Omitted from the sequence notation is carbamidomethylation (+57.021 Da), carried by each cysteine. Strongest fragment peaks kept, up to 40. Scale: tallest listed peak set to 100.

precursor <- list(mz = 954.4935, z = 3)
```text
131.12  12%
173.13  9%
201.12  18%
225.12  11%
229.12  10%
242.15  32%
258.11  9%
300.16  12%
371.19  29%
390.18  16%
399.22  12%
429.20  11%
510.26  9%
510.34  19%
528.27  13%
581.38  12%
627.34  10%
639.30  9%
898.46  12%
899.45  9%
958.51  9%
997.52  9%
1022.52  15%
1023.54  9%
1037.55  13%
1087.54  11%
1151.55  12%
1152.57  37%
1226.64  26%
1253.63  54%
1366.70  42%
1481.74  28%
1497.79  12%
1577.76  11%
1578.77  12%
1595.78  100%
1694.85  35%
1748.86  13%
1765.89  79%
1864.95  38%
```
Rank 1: IQEVEGLEVVAVNDLTDDD(-h2o)MLAHLLK, probability 0.40; else IQEVEGLEVVAVNDLTDD(-h2o)DMLAHLLK, probability 0.40
Too few site-determining ions to place the modification firmly.
Observed mass: 2860.459 Da
Annotation, taking the likeliest candidate:
```text
131.12  12% ?
173.13  9% ?
201.12  18% internal EV-CO
225.12  11% b2-NH3+
229.12  10% internal EV
242.15  32% b2+
258.11  9% internal QE
300.16  12% internal EGL
371.19  29% b3+
390.18  16% ?
399.22  12% internal VEGL
429.20  11% internal EGLE
510.26  9% ?
510.34  19% y4+
528.27  13% ?
581.38  12% y5+
627.34  10% ?
639.30  9% b6-NH3+
898.46  12% b8+
899.45  9% ?
958.51  9% ?
997.52  9% b9+
1022.52  15% ?
1023.54  9% ?
1037.55  13% y9+
1087.54  11% ?
1151.55  12% ?
1152.57  37% y10+
1226.64  26% ?
1253.63  54% y11+
1366.70  42% y12+
1481.74  28% y13+
1497.79  12% ?
1577.76  11% y14-H2O+
1578.77  12% y14-NH3+
1595.78  100% y14+
1694.85  35% y15+
1748.86  13% y16-NH3+
1765.89  79% y16+
1864.95  38% y17+
```

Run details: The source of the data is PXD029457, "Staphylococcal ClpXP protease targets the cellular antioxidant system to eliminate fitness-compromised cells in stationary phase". Sample: Staphylococcus aureus. The digesting enzyme was trypsin. Recorded on Orbitrap Fusion Lumos.